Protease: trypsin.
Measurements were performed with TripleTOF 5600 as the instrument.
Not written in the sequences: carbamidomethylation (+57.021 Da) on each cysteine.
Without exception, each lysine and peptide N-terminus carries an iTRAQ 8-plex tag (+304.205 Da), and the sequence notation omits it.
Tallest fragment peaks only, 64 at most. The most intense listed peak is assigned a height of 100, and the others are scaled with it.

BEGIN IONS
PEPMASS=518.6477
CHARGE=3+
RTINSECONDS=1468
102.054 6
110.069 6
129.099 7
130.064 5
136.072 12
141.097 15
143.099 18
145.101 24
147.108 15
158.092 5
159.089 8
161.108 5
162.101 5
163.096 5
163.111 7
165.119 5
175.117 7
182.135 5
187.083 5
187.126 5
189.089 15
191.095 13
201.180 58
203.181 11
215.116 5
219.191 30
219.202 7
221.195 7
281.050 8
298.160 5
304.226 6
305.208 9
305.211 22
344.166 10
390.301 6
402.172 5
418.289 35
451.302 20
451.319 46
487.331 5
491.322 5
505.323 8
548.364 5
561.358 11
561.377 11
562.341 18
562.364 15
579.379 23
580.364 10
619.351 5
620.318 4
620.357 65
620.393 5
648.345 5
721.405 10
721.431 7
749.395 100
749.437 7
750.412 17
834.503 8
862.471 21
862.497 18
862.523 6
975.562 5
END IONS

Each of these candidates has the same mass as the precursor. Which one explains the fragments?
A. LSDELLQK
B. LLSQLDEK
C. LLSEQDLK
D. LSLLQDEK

Answer: A
Ion types: b and y; matched: 8 for A, 3 for B, 2 for C and 4 for D.

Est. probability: 99%
Matched peaks:
749.395 → b4
620.357 → b3
451.319 → y1
418.289 → b1
579.379 → y2
305.211 → intact tag
862.471 → b5
562.341 → y2-NH3
721.405 → a4
505.323 → b2
102.054 → imm E
390.301 → a1
975.562 → b6